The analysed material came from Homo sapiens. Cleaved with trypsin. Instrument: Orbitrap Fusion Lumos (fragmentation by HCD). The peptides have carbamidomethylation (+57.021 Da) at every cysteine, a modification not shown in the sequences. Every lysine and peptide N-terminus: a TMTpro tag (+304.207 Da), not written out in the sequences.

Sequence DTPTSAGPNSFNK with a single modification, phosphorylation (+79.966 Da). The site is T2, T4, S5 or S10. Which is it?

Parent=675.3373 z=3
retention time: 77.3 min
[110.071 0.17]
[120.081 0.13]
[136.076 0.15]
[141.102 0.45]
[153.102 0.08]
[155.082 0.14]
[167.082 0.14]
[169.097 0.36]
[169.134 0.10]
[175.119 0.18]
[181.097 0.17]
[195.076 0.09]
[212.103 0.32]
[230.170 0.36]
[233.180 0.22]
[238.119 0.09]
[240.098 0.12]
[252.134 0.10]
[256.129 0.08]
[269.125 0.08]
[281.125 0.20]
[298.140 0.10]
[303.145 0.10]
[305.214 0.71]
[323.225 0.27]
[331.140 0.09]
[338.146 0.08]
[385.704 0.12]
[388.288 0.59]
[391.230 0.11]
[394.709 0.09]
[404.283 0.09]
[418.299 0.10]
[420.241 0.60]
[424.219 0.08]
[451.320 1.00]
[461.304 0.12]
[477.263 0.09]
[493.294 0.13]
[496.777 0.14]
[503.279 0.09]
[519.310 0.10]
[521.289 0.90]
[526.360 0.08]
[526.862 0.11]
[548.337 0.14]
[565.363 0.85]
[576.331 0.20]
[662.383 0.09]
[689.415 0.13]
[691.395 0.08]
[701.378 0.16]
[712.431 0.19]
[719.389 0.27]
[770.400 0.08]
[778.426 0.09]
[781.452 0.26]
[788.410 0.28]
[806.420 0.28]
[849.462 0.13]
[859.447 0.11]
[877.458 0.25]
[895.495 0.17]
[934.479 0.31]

S10 carries the modification: DTPTSAGPNS[Phospho]FNK. The ions b5 at 806.420, b6 at 877.458 and b7 at 934.479 fit S10 and not S5. b4 at 719.389, b5 at 806.420 and b7 at 934.479 can be matched with the modification on S10, but not with it on T4. S10 accounts for b2 at 521.289, b5 at 806.420 and b7 at 934.479, which T2 cannot do.

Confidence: secure
Labelled peaks: 120.081 (Imm-F) | 155.082 (int(GP)) | 212.103 (int(PN)) | 269.125 (int(GPN)) | 305.214 (tag ion) | 391.230 (y4-H3PO4++) | 420.241 (b1) | 451.320 (y1) | 493.294 (a2) | 496.777 (y6-H3PO4++) | 503.279 (b2-H2O) | 521.289 (b2) | 548.337 (y2-NH3) | 565.363 (y2) | 691.395 (a4) | 701.378 (b4-H2O) | 712.431 (y3) | 719.389 (b4) | 778.426 (a5) | 781.452 (y4-H3PO4) | 788.410 (b5-H2O) | 806.420 (b5) | 849.462 (a6) | 859.447 (b6-H2O) | 877.458 (b6) | 895.495 (y5-H3PO4) | 934.479 (b7)